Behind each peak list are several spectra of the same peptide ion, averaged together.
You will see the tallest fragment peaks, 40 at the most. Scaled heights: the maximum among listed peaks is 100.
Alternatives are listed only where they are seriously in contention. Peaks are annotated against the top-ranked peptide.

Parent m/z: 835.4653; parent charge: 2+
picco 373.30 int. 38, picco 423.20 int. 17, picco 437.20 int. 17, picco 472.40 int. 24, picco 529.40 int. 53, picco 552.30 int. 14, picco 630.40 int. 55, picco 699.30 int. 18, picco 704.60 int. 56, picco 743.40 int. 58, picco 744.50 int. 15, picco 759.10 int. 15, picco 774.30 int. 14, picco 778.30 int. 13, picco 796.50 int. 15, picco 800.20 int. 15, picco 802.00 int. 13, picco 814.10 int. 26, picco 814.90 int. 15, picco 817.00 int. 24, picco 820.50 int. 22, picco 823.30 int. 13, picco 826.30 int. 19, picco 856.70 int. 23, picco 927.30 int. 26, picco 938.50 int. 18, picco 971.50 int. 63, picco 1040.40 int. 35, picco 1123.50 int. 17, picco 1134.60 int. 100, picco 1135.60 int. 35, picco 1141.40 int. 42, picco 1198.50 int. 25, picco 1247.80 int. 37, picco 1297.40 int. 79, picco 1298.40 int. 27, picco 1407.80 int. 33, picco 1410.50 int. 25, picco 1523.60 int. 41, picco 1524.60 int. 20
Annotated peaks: 373.30 (y3), 472.40 (y4), 529.40 (y5), 630.40 (y6), 743.40 (y7), 856.70 (y8), 971.50 (y9), 1134.60 (y10), 1247.80 (y11), 1407.80 (y12), 704.60 (y12^2+), 423.20 (b3), 699.30 (b5), 814.10 (b6), 927.30 (b7), 1040.40 (b8), 1141.40 (b9), 1198.50 (b10), 1297.40 (b11), 1410.50 (b12), 1523.60 (b13), 1123.50 (b9-H2O), 826.30 (precursor-H2O^2+), 744.50 (y7 isotope), 814.90 (b6 isotope), 1135.60 (y10 isotope), 1298.40 (b11 isotope), 1524.60 (b13 isotope)
Candidate: YVC[Carbamidomethyl]LYDIITGVLIK (0.99)
Modifications: carbamidomethylation on C3; Explained intensity: 84%; Protein's organism: Schizosaccharomyces pombe; Residues the ladder does not order: Y1-V2

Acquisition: Species of origin: Schizosaccharomyces pombe. Fragmentation type: CID. Low-resolution MS/MS; allow 0.5 m/z on fragment masses.